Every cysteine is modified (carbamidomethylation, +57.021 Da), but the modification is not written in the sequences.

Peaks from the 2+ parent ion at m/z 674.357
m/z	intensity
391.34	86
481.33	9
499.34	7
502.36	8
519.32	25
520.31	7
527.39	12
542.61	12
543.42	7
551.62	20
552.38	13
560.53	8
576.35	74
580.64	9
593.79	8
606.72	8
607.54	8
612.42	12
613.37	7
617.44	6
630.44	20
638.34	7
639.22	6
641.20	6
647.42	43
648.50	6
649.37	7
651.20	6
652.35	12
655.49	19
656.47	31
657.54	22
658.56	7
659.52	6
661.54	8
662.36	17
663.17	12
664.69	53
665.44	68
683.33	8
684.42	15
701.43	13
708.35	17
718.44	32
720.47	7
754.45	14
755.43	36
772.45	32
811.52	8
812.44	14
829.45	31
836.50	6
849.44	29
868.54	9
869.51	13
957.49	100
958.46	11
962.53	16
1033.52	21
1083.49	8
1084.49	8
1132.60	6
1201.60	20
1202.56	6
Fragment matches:
391.34: y3
519.32: y4
576.35: y5
647.42: y6
718.44: y7
849.44: y8
962.53: y9
1033.52: y10
1132.60: y11
617.44: y12(2+)
499.34: b5
630.44: b6
701.43: b7
772.45: b8
829.45: b9
957.49: b10
1201.60: b12
502.36: y4-NH3
481.33: b5-H2O
612.42: b6-H2O
683.33: b7-H2O
684.42: b7-NH3
754.45: b8-H2O
755.43: b8-NH3
811.52: b9-H2O
812.44: b9-NH3
665.44: prec-H2O(2+)
520.31: y4 M+1
648.50: y6 M+1
958.46: b10 M+1
1202.56: b12 M+1
Likeliest peptide: NTVALMAAGQPFK
Reliability: 0.99
Close rivals: n/a
Mods: none; Elemental formula: C60H98N16O17S; Calculated monoisotopic mass: 1346.7017 Da; Explained intensity: 66%; Cleavages seen: 11 of 12; Observed mass: 1346.699 Da; Residues whose order the peaks leave open: P11-F12

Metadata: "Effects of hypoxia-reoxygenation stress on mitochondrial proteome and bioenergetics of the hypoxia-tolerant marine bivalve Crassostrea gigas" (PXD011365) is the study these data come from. The analysed material came from Magallana gigas. Sample details: material: gill mitochondria; extract: phosphoprotein-enriched mitochondrial proteins. The protease here was trypsin. The fragment scans are low resolution (about ±0.5 m/z).